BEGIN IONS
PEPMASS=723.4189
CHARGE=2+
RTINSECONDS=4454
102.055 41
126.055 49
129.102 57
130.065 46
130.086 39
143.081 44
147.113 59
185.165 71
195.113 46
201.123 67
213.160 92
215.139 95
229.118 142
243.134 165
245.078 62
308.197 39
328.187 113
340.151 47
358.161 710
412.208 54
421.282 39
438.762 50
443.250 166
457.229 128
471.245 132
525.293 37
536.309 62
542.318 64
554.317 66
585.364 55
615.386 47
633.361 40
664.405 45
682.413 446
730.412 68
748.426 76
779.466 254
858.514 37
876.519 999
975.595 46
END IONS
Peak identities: y1 +K (147.113), y5 (585.364), y6 +P (682.413), y7 +P (779.466), y8 +P (876.519), y8 2+ (438.762), y9 +V (975.595), b2 +LE (243.134), b3 +D (358.161), b4 +L (471.245), y1-H2O (129.102), y1-NH3 (130.086), y6-H2O (664.405), y8-H2O (858.514), b3-H2O (340.151), a2 (215.139), a4 (443.250), internal LV-CO (185.165), internal PP (195.113), internal DL-CO (201.123), internal LV (213.160), internal DL (229.118), internal ED (245.078), internal PPI (308.197), internal DLV (328.187), internal PPII (421.282), internal EDLV (457.229), internal PPIID (536.309), internal PPPPII (615.386), internal PPPIID (633.361), imm(E) (102.055)
Match: LEDLVPPPPIIDK - high, 99%
PTMs: none
Molecular formula: C68H112N14O20
Calculated mass: 1444.8177 Da
Precursor mass error: +3.8 ppm
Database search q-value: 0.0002
Source protein: Nuclear receptor subfamily 4immunitygroup A member 1 (NR4A1, P22736)
Protein positions: 578-590
Neutral mass: 1444.823 Da

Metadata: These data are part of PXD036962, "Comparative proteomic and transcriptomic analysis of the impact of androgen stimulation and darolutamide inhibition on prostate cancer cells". Taxonomy: Homo sapiens. Sample details: strain: VCaP; material: prostate cancer cell line. Cleaved with trypsin. Recorded with HCD fragmentation (instrument: Q Exactive Plus).